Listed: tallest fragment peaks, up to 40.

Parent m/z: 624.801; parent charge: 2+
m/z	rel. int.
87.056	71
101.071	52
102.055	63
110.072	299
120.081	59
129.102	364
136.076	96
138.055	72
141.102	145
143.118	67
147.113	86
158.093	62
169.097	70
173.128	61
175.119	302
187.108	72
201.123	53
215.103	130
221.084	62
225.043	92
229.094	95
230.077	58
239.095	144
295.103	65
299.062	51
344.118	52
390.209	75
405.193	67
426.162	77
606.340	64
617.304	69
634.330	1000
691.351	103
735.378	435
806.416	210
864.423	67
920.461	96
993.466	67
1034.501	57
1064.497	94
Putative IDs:
1. VDNNATPFTNR 0.99
Formula: C52H81N17O19 | Calculated mass: 1247.5895 Da | Intensity explained: 56% | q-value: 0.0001 | Source protein: Phosphoribosylformylglycinamidine synthase subunit PurQ (purQ, Q2RGU4) | Protein positions: 119-129 | Precursor neutral mass: 1247.587 Da
Ion assignments:
175.119 → y1 +R
390.209 → y3 +TN
634.330 → y5 +PF
735.378 → y6 +T
806.416 → y7 +A
920.461 → y8 +N
1034.501 → y9 +N
215.103 → b2 +VD
158.093 → y1-NH3
617.304 → y5-NH3
426.162 → b4-NH3
187.108 → a2
229.094 → NN internal
230.077 → DN internal
344.118 → DNN internal
87.056 → imm. N
120.081 → imm. F

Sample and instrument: In terms of species, the sample is from Moorella thermoacetica ATCC 39073. Sample conditions: strain: ATCC 39073; material: spores; treatment: sporulation at 55 °C; medium: meat liver agar; extract: total spore protein extract. The digestion used trypsin. The fragmentation method was HCD, and the measurements were made on Exactive Plus.